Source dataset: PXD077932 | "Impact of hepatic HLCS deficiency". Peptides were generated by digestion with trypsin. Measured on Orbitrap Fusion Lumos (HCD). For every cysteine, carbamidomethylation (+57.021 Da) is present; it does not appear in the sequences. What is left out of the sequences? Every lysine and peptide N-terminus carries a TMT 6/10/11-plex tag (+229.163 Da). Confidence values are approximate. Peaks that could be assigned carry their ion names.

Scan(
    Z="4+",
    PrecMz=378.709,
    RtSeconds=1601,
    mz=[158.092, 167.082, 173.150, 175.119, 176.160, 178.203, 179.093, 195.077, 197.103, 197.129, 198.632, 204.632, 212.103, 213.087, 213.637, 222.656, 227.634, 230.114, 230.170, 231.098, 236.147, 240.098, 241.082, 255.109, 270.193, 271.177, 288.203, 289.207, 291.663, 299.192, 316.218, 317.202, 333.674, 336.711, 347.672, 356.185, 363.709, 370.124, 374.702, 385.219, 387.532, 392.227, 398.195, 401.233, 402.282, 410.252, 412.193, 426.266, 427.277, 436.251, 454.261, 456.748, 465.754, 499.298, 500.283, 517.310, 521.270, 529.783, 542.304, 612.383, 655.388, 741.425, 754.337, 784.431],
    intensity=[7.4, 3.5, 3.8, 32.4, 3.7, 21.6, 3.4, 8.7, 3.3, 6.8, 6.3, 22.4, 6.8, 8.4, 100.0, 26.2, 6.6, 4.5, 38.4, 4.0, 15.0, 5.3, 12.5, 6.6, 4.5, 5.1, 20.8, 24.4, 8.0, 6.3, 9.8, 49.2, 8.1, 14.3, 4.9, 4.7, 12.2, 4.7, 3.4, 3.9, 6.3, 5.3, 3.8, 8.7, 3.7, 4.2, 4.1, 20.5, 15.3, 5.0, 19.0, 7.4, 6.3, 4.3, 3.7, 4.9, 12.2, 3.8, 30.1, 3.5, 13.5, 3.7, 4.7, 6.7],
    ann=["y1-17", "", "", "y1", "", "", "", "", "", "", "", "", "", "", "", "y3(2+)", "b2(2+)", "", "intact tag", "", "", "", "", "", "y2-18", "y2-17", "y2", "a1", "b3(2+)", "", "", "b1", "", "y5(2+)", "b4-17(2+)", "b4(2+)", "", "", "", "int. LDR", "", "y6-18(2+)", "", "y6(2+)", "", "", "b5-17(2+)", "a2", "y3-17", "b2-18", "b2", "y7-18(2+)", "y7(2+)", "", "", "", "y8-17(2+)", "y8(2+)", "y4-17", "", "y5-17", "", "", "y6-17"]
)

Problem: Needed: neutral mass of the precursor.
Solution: It is 1510.807 Da, since (m/z − 1.00728) × 4 gives that value.

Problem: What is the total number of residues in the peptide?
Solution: Number of residues: 10.

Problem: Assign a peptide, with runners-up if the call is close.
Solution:
1) SHQEELDRLR | high